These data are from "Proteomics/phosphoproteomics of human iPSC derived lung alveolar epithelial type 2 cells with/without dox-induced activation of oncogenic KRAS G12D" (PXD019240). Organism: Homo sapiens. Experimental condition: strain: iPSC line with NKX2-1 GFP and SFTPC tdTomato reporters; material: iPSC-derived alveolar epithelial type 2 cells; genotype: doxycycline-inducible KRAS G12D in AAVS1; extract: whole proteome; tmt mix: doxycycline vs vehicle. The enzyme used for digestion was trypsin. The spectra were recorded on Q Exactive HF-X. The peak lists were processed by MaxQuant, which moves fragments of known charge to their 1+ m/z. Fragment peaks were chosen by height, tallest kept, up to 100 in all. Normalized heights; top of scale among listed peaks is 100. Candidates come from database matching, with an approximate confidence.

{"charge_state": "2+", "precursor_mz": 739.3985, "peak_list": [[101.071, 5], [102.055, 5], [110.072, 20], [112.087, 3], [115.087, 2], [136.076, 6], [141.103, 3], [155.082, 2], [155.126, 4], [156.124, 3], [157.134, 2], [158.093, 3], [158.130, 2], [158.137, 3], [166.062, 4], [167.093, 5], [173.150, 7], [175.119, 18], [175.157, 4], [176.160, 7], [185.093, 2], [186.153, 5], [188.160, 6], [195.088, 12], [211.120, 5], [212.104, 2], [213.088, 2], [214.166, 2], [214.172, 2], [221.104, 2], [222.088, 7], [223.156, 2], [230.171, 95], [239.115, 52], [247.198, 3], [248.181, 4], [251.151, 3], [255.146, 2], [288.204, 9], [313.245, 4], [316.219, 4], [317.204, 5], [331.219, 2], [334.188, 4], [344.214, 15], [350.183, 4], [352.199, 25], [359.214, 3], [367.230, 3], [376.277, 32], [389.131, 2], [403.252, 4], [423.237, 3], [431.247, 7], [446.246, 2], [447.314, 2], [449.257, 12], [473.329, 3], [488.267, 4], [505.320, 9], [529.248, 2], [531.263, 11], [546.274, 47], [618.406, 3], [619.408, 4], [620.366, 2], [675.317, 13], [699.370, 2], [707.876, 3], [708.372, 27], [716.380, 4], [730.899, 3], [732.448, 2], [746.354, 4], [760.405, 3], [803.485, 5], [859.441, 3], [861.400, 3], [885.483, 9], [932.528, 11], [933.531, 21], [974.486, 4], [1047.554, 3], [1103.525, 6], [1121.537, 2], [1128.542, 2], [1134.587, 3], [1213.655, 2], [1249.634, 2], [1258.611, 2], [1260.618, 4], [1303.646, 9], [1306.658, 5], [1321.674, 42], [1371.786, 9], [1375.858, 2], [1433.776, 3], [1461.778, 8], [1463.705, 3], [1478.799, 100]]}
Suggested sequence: [+229.1629]-SENDALNEK[+229.1629] [high, 90%]
PTMs: a TMT 6/10/11-plex tag on the N-terminus and a TMT 6/10/11-plex tag on K9 | Formula: C56[13C]8H106N14[15N]2O23 | Monoisotopic mass: 1476.7826 Da | Precursor mass error: -0.1 ppm | Matched intensity: 20% | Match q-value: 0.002
Annotated peaks: 376.277 (y1), 505.320 (y2), 732.448 (y4), 803.485 (y5), 317.204 (b1), 446.246 (b2), 675.317 (b4), 746.354 (b5), 859.441 (b6), 102.055 (immonium E), 230.171 (intact tag)